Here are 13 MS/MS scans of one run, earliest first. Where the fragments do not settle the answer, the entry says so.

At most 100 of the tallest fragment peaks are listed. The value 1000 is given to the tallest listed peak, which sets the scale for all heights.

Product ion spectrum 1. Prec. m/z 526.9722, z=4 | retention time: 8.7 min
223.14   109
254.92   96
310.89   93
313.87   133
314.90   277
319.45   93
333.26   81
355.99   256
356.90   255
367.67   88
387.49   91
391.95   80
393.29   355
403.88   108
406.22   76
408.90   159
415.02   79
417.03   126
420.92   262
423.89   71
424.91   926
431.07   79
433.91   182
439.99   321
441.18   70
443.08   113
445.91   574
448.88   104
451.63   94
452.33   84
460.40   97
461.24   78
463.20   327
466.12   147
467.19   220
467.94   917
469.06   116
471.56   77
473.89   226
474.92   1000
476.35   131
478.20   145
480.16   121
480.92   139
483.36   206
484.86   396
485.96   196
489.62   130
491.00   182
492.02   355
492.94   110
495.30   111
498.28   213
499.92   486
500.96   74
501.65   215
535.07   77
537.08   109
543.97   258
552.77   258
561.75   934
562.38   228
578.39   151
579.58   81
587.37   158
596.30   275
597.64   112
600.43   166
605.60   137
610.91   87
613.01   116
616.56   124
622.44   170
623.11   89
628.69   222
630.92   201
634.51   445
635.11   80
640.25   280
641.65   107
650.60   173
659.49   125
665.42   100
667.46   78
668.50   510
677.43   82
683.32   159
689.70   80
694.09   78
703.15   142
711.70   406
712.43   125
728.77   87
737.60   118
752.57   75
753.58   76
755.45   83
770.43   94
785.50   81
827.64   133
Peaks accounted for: no ion series assigned
Proposed sequence: no peptide assigned

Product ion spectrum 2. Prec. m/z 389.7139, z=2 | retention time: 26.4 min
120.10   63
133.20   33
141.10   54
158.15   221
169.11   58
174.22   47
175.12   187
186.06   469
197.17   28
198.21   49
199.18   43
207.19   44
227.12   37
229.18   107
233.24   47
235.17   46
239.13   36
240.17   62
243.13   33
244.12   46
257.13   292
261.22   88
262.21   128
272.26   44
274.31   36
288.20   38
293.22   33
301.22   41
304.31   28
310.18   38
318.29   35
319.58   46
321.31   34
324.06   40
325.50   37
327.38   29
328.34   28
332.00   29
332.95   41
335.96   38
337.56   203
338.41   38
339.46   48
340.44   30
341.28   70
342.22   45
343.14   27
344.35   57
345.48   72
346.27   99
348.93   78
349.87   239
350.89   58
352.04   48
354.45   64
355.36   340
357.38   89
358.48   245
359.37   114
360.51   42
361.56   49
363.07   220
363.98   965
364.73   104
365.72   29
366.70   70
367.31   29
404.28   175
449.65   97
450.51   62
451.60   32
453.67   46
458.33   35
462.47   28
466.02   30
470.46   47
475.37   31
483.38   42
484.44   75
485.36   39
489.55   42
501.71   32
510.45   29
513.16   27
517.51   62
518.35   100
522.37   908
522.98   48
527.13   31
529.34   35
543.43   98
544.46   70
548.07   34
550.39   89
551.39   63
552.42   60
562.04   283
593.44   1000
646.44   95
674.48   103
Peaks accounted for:
y_1 +R	175.12
y_2 +S	262.21
y_4 +FI	522.37
y_5 +A	593.44
b_2 +NA	186.06
b_3 +A	257.13
b_4 +F	404.28
y_3-H2O	357.38
y_6-H2O	646.44
b_2-NH3	169.11
b_3-H2O	239.13
b_3-NH3	240.17
a_3	229.18
a_2 or y_1-NH3	158.15
imm. F	120.10
Proposed sequence: NAAFISR 98%
Monoisotopic mass: 777.4133 Da
Error: -0.1 ppm
Bonds covered: 5 of 6

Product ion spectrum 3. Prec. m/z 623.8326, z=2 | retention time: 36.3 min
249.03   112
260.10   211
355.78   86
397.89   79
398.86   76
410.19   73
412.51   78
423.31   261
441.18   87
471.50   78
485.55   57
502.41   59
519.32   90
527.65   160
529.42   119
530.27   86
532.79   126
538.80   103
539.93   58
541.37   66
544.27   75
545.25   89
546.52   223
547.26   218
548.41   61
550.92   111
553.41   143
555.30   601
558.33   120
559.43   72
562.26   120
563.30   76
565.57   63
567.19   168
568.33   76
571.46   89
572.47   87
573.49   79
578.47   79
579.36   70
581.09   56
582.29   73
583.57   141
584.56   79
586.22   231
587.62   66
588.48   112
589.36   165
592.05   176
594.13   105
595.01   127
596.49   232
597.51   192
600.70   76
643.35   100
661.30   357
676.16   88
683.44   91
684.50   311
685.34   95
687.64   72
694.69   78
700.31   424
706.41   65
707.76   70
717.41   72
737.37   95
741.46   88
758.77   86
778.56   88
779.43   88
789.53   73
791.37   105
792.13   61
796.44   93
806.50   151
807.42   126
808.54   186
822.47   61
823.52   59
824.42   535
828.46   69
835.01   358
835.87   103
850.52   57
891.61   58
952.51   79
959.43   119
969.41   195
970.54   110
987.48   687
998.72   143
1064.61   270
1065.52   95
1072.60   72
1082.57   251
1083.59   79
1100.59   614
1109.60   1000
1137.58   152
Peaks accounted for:
y_2 +LK	260.10
y_3 +Y	423.31
y_4 +Y	586.22
y_5 +N	700.31
y_6 +K	828.46
y_9 +E(-h2o)GL	1109.60
y_9++	555.30
b_2 +HE(-h2o)	249.03
b_5 +GLK	547.26
b_6 +N	661.30
b_7 +Y	824.42
b_8 +Y	987.48
b_9 +L	1100.59
b_6-H2O	643.35
b_8-H2O	969.41
b_9-H2O	1082.57
a_5	519.32
a_7	796.44
a_8	959.43
b_5 isotope	548.41
b_8-H2O isotope	970.54
Proposed sequence: HE(-h2o)GLKNYYLK 90%
Monoisotopic mass: 1245.6506 Da
Error: +0.0 ppm
Bonds covered: 8 of 9

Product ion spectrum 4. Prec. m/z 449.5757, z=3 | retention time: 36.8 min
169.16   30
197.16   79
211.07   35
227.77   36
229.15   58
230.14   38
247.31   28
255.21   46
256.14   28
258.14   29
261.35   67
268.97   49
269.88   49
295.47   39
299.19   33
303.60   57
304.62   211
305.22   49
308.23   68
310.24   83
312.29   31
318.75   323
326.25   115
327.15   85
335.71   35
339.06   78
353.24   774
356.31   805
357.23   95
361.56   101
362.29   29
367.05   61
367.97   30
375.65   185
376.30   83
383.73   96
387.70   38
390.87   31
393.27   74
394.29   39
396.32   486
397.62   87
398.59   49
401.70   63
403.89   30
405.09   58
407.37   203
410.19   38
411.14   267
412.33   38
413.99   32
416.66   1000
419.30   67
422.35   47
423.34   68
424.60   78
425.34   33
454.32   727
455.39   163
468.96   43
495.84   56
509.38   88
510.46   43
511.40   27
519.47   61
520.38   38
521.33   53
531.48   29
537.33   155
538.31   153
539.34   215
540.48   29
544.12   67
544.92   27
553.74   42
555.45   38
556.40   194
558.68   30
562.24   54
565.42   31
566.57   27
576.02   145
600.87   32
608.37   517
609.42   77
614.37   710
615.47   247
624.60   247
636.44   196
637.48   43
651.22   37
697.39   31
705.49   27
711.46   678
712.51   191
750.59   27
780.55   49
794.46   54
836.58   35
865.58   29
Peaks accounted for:
y_3 +PLK	357.23
y_4 +P	454.32
y_5 +C(cam)	614.37
y_6 +P	711.46
y_6++	356.31
y_10++	576.02
y_11++ +P	624.60
b_2 +VP	197.16
b_3 +I	310.24
b_4 +T	411.14
b_5 +Q	539.34
b_6 +N(-nh3)	636.44
b_6++	318.75
b_4-H2O	393.27
b_5-H2O	521.33
a_2	169.16
b_4 isotope	412.33
y_4 isotope	455.39
b_5 isotope	540.48
y_5 isotope	615.47
b_6 isotope	637.48
y_6 isotope	712.51
Proposed sequence: VPITQN(-nh3)PC(cam)PPLK 90%
Monoisotopic mass: 1345.7064 Da
Error: -0.8 ppm
Bonds covered: 9 of 11

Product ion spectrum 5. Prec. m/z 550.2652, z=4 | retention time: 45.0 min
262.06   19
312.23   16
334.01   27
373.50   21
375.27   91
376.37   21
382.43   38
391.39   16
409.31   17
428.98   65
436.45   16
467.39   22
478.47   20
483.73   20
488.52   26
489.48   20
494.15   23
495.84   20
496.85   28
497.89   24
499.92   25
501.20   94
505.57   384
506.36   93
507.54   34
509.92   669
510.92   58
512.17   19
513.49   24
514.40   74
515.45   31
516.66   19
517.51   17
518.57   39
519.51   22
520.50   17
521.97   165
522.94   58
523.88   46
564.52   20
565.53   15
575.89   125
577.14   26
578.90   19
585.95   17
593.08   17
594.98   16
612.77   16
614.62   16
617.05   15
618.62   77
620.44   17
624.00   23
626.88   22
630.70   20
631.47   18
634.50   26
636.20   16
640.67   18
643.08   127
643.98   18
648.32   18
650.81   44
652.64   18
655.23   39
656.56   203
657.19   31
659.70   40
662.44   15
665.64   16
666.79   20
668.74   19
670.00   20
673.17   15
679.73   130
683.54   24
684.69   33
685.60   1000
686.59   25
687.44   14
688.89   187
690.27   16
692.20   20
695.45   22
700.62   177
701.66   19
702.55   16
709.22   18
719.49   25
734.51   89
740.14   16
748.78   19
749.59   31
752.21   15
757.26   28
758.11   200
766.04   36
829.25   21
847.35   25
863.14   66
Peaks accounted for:
y_3 +ISR	375.27
y_6 +NVM	719.49
y_8++ +WH	521.97
y_10++ +N(deam)Q	643.08
y_11++ +D	700.62
y_12++ +N	758.11
y_12+++	505.57
y_14+++ +PL	575.89
y_16+++ +NK	656.56
y_17+++ +S	685.60
y_3 isotope	376.37
Proposed sequence: GSSNKPLNDN(deam)QWHNVMISR 35%; else GSSNKPLNDNQ(deam)WHNVMISR 30%; else GSSNKPLN(deam)DNQWHNVMISR 25%

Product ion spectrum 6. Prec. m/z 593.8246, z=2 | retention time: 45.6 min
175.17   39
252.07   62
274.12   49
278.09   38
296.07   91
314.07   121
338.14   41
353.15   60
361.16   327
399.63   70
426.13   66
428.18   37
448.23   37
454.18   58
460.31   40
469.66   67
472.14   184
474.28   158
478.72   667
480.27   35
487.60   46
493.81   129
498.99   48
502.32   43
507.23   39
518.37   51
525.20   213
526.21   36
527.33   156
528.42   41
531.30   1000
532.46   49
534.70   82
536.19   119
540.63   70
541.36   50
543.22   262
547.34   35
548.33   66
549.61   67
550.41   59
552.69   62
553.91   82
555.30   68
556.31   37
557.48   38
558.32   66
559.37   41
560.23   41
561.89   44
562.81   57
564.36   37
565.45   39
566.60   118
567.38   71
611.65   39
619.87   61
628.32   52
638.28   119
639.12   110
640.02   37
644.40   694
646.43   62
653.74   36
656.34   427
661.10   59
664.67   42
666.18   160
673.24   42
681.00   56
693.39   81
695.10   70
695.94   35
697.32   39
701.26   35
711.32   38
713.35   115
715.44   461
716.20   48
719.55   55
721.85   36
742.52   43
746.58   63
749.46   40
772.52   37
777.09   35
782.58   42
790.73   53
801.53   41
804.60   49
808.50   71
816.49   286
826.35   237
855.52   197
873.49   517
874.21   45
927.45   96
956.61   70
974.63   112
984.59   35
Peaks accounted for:
y_1 +R	175.17
y_2 +V	274.12
y_3 +S	361.16
y_4 +I	474.28
y_5 +G	531.30
y_6 +L	644.40
y_7 +A	715.44
y_8 +T	816.49
y_9 +G	873.49
y_10 +T	974.63
b_3 +DPT	314.07
b_5 +GT	472.14
b_6 +A	543.22
b_7 +L	656.34
b_8 +G	713.35
b_9 +I	826.35
y_9-H2O	855.52
y_10-H2O	956.61
y_10-H2O++	478.72
y_11-H2O++	527.33
b_3-H2O	296.07
b_4-H2O	353.15
b_5-H2O	454.18
b_6-H2O	525.20
b_7-H2O	638.28
b_6-H2O isotope	526.21
y_5 isotope	532.46
Proposed sequence: DPTGTALGISVR 99%
Monoisotopic mass: 1185.6354 Da
Error: -0.6 ppm
Bonds covered: 10 of 11

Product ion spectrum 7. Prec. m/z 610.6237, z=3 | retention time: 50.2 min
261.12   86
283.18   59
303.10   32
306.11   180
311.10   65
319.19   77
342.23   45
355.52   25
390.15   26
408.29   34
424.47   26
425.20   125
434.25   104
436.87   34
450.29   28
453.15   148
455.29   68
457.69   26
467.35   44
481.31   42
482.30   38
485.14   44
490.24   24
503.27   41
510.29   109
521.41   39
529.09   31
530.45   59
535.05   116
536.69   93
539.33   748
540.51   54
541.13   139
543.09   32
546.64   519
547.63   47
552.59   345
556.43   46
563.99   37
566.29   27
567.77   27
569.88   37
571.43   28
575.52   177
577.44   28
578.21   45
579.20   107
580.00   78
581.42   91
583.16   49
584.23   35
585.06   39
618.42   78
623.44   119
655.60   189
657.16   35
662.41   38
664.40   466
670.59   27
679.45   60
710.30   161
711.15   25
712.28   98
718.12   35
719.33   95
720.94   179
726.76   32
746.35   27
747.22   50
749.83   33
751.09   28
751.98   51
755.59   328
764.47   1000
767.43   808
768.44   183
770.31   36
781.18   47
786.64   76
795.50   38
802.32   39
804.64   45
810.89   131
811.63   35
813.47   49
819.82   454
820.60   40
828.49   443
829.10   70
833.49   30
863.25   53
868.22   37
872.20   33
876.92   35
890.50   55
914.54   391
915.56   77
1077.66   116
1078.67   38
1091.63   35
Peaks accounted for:
y_2 +HW	342.23
y_3 +L	455.29
y_4 +Y	618.42
y_5 +T	719.33
y_6 +N	833.49
y_7 +G	890.50
y_9 +SN	1091.63
y_9++	546.64
y_11++ +VH	664.40
y_12++ +L	720.94
y_13++ +S	764.47
y_13+++	510.29
y_14++ +Q	828.49
y_14+++	552.59
b_3 +SSQ	303.10
b_4 +S	390.15
b_5 +L	503.27
y_13-H2O++	755.59
Proposed sequence: SSQSLVHSNGNTYLHW 99%
Monoisotopic mass: 1828.8493 Da
Error: +0.0 ppm
Bonds covered: 11 of 15

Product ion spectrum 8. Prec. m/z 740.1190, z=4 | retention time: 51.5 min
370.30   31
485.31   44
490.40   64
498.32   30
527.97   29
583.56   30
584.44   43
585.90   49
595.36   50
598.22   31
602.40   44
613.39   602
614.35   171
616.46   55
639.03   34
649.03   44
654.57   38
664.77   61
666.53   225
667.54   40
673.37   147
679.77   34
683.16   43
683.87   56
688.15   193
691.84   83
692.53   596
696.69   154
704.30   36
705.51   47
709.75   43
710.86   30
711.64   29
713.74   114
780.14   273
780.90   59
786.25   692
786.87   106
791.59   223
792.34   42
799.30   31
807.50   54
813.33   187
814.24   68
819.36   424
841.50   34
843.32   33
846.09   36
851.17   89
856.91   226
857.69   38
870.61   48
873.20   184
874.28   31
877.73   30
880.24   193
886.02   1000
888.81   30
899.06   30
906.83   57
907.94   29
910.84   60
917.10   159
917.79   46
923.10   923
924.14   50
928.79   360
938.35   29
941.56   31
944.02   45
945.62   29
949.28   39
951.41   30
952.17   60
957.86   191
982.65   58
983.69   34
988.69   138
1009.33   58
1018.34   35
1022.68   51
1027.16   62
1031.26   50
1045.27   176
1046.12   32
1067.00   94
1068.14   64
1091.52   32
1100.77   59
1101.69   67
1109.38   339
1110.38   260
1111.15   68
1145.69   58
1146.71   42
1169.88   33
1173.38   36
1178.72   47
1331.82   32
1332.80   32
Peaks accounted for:
y_6	613.39
y_9 +LQK	982.65
y_10 +Y	1145.69
y_11 +W	1331.82
y_11++	666.53
y_13++ +LH	791.59
y_14++ +Y	873.20
y_17+++ +GNT	673.37
y_18++ +N(deam)	1067.00
y_20+++ +HS	786.25
y_21+++ +V	819.36
y_22+++ +L	856.91
y_23+++ +S	886.02
y_24+++ +Q	928.79
y_25+++ +S	957.86
b_6	602.40
b_9 +HSN(deam)	941.56
b_17++	988.69
b_18++ +L	1045.27
b_19++ +Q	1109.38
y_5-H2O	498.32
y_6-H2O	595.36
y_6 isotope	614.35
y_9 isotope	983.69
y_10 isotope	1146.71
y_11 isotope	1332.80
Proposed sequence: SSQSLVHSN(deam)GNTYLHWYLQKPGQSPK 80%; else SSQSLVHSNGN(deam)TYLHWYLQKPGQSPK 10%

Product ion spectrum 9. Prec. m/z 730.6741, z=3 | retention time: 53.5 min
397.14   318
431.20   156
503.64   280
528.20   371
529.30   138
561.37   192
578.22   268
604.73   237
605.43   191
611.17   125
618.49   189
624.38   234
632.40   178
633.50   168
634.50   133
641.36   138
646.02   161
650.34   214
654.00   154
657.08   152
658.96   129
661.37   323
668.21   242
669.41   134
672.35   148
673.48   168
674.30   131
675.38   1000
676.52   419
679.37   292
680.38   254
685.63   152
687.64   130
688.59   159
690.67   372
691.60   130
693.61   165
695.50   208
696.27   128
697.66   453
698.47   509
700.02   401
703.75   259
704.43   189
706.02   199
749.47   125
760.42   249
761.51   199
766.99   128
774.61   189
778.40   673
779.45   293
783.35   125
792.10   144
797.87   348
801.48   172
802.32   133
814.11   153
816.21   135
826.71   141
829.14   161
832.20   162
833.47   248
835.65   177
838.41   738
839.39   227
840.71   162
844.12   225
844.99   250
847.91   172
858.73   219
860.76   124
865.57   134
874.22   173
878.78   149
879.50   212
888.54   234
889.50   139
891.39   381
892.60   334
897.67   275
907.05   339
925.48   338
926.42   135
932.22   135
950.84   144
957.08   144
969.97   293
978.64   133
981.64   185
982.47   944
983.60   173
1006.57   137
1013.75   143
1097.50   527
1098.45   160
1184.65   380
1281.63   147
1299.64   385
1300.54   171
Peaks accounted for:
y_3 +YSK	397.14
y_4 +M	528.20
y_5 +F	675.38
y_6 +Y	838.41
y_7 +S	925.48
y_8 +G	982.47
y_9 +D	1097.50
y_10 +S	1184.65
y_11 +D	1299.64
y_11++	650.34
b_6	679.37
b_7 +V	778.40
b_8 +L	891.39
b_9 +D	1006.57
b_11++ +SD	604.73
b_15++	832.20
b_16++ +M	897.67
b_6-H2O	661.37
b_7-H2O	760.42
y_4 isotope	529.30
y_5 isotope	676.52
b_7 isotope	779.45
y_6 isotope	839.39
y_7 isotope	926.42
y_8 isotope	983.60
y_9 isotope	1098.45
y_11 isotope	1300.54
Proposed sequence: YKNTATVLDSDGSYFMYSK 99%
Monoisotopic mass: 2188.9987 Da
Error: +0.8 ppm
Bonds covered: 11 of 18

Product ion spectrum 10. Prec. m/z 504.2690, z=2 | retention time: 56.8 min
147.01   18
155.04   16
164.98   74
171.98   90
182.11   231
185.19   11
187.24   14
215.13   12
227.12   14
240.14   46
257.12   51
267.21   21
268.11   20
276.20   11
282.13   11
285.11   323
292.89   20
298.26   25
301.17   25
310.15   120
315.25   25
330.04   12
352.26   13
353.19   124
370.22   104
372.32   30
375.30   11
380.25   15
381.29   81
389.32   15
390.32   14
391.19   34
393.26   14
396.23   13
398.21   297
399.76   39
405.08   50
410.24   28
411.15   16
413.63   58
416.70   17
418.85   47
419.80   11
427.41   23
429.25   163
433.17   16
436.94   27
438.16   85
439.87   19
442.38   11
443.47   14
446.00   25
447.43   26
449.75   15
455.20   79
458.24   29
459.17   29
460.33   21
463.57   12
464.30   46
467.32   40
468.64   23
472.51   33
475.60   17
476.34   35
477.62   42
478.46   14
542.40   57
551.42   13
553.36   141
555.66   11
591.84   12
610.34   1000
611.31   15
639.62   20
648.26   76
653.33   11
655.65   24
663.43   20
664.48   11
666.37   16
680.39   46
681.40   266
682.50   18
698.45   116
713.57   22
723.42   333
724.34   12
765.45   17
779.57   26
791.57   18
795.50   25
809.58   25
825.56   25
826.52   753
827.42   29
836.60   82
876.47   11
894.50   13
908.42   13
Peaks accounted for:
y_1 +Y	182.11
y_2 +K	310.15
y_4 +GW	553.36
y_5 +G	610.34
y_6 +L	723.42
y_7 +L	836.60
b_2 +GN	171.98
b_3 +L	285.11
b_4 +L	398.21
b_5 +G	455.20
b_7 +GW	698.45
b_8 +K	826.52
b_3-H2O	267.21
b_4-NH3	381.29
b_5-NH3	438.16
b_7-H2O	680.39
b_7-NH3	681.40
b_8-NH3	809.58
a_3	257.12
a_4	370.22
y_5 isotope	611.31
b_7-NH3 isotope	682.50
y_6 isotope	724.34
b_8 isotope	827.42
Proposed sequence: GNLLGGWKY 99%
Monoisotopic mass: 1006.5236 Da
Error: -0.2 ppm
Bonds covered: 6 of 8

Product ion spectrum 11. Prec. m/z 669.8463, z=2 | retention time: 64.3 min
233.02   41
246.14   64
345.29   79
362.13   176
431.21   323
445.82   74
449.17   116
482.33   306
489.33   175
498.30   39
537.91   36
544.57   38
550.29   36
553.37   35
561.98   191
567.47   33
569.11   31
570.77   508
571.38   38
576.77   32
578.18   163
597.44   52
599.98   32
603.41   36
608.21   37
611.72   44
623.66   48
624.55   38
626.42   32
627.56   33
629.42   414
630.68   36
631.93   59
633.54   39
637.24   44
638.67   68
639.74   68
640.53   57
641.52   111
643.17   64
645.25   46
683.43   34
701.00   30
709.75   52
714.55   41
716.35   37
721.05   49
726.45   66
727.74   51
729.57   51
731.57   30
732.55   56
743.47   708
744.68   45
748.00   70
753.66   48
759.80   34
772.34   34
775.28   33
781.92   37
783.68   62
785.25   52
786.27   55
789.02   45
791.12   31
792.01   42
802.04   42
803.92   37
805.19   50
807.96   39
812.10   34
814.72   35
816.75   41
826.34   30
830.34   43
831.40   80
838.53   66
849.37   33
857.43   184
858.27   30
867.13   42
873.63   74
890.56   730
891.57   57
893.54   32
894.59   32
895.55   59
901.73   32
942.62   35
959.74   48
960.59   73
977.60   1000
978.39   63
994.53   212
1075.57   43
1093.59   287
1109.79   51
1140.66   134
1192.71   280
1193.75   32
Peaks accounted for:
y_2 +VK	246.14
y_3 +V	345.29
y_4 +H	482.33
y_5 +F	629.42
y_6 +N	743.47
y_7 +F	890.56
y_8 +S	977.60
y_8++	489.33
y_9 +Y	1140.66
y_9++	570.77
b_3 +(fo)-GIY	362.13
b_4 +S	449.17
b_7 +FNF	857.43
b_8 +H	994.53
b_9 +V	1093.59
b_10 +V	1192.71
y_6-NH3	726.45
y_8-NH3	960.59
y_9-H2O++	561.98
b_4-H2O	431.21
b_5-H2O	578.18
b_9-H2O	1075.57
b_7 isotope	858.27
y_7 isotope	891.57
b_10 isotope	1193.75
Proposed sequence: (fo)-GIYSFNFHVVK 90%
Monoisotopic mass: 1337.6768 Da
Error: +0.9 ppm
Bonds covered: 9 of 10

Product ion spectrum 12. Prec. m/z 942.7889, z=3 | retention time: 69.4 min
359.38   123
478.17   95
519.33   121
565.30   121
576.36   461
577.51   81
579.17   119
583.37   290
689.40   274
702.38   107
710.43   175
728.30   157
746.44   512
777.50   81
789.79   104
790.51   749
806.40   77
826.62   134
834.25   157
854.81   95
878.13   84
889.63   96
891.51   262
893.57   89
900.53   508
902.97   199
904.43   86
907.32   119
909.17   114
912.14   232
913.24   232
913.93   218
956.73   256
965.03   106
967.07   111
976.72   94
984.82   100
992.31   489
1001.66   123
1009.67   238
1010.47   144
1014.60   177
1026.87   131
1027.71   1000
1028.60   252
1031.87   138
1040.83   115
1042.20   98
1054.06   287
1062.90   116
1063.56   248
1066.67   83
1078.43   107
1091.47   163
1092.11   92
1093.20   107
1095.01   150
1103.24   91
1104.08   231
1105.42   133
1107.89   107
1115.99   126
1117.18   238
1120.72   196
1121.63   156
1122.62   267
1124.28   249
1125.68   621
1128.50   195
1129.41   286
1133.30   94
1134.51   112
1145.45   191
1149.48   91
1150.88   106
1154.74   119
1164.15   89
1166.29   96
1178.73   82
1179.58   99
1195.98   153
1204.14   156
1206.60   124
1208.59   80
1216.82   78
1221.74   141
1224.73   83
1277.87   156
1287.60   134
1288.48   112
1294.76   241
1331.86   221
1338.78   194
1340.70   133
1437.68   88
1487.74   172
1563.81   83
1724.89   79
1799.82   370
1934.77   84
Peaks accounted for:
y_3 +LVK	359.38
y_4 +C(cam)	519.33
y_5 +G	576.36
y_6 +L	689.40
y_7 +T	790.51
y_8 +V	889.63
y_9 +S	976.72
y_10 +S	1063.56
y_11 +G	1120.72
y_12 +T	1221.74
y_14 +DT	1437.68
y_18	1799.82
y_18++	900.53
y_20++ +LA	992.31
y_22++ +YP	1122.62
b_6	583.37
b_7 +Y	746.44
b_10 +PLA	1027.71
b_24++	1154.74
b_27++ +C(cam)LV	1340.70
b_6-H2O	565.30
b_23-H2O++	1117.18
b_27-H2O++	1331.86
y_5 isotope	577.51
b_10 isotope	1028.60
y_11 isotope	1121.63
Proposed sequence: TTPPSVYPLAPGC(triox)GDTTGSSVTLGC(cam)LVK 85%
Monoisotopic mass: 2825.3463 Da
Error: -0.5 ppm
Bonds covered: 16 of 27

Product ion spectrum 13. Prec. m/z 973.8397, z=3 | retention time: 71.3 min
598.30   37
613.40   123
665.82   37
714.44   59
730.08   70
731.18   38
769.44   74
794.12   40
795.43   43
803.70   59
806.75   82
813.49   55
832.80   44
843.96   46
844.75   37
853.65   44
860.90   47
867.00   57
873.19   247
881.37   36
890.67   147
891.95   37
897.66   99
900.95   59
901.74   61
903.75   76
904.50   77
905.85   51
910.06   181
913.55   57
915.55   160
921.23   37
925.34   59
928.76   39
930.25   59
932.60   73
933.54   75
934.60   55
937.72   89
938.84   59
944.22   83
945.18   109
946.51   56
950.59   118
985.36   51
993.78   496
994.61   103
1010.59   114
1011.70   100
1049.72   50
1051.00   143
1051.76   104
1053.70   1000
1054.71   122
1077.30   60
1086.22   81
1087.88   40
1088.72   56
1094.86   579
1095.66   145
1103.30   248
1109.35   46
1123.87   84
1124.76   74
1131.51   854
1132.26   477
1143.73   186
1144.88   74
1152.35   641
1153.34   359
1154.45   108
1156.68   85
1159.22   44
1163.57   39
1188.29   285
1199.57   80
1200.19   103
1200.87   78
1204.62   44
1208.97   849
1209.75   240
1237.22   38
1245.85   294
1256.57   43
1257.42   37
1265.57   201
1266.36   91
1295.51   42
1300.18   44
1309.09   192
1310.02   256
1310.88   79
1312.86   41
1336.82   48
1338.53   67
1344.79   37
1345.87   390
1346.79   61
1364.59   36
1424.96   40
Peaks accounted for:
y_6	613.40
y_8 +QR	897.66
y_9 +L	1010.59
y_10 +L	1123.87
y_17++	993.78
y_18++ +D	1051.00
y_19++ +S	1094.86
y_20++ +D	1152.35
y_21++ +L	1208.97
y_22++ +L	1265.57
y_23++ +S	1309.09
y_23+++	873.19
b_9	933.54
y_24+++ or b_9-H2O	915.55
b_9 isotope	934.60
y_10 isotope	1124.76
Proposed sequence: SSQSLLDSDGKTYLNWLLQRPGQSPK isolated at M+1 98%
Monoisotopic mass: 2917.4934 Da
Bonds covered: 11 of 25

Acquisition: Species in the dataset: Mus musculus and Rattus norvegicus. Enzyme: trypsin. Expect fragment mass errors of up to 0.5 m/z.